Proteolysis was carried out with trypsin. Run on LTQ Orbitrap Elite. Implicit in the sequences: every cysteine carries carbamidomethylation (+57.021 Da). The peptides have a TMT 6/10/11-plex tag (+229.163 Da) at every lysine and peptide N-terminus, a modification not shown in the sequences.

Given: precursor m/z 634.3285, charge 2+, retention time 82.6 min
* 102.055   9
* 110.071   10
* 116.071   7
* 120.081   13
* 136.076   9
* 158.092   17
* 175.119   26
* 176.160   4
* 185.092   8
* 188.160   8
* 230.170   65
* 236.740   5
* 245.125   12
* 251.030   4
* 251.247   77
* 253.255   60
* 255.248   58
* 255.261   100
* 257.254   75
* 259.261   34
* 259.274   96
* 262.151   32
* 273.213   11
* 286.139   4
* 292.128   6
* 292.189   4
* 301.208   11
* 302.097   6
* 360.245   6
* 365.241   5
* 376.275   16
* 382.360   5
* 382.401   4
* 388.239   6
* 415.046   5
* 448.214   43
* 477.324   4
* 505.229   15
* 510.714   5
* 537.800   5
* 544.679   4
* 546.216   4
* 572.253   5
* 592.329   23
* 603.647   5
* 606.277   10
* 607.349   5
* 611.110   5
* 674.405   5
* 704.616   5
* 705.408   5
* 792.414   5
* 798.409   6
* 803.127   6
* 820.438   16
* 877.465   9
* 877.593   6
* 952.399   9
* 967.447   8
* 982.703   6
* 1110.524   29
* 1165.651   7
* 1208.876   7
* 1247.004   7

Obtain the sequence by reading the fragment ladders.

At charge 2+, a precursor m/z of 634.3285 gives a neutral mass of 1266.642 Da.

Here is the y series, read from the C-terminus and starting from water plus a proton (19.018):
y1 175.119: +156.101 = R
y2 262.151: +87.032 = S
y 448.214: +186.063 = a gap consistent with W, or A + D, or E + G
y 967.447: +519.233 = a gap, left open
Gap between the last y ion and the whole peptide (MH+): 300.20 = A with the terminal +229.16

Beginning at a proton (1.007), read the b ions from the N-terminus:
b1 301.208: +300.201 = A with the terminal +229.16
b2 388.239: +87.031 = S
b4 592.329: +204.090 = a gap consistent with F + G
b5 705.408: +113.079 = L/I
b6 820.438: +115.030 = D
b7 877.465: +57.027 = G
What remains between the final b ion and the whole peptide (MH+, less water)? 372.17 = a gap consistent with W + W

Across the two ladders, b 877.465 to the complement of y 262.151: 129.04 = E

What the steps support is AS<204.090>LDGESR; they leave the rest open. Each L may be isoleucine.

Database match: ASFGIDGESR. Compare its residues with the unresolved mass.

Gap 204.090 -> FG (204.090)
Calculated mass 1266.641 Da; observed 1266.642 Da.

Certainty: 99%
Peak annotations:
  230.170 tag ion
  448.214 y4
  262.151 y2
  175.119 y1
  592.329 b4
  158.092 y1-NH3
  820.438 b6
  120.081 imm F
  245.125 y2-NH3
  273.213 a1
  301.208 b1
  102.055 imm E
  877.465 b7
  967.447 y9
  360.245 a2
  292.128 int. SFG
  302.097 int. DGE
  388.239 b2
  705.408 b5
  546.216 y5-NH3
  286.139 int. GID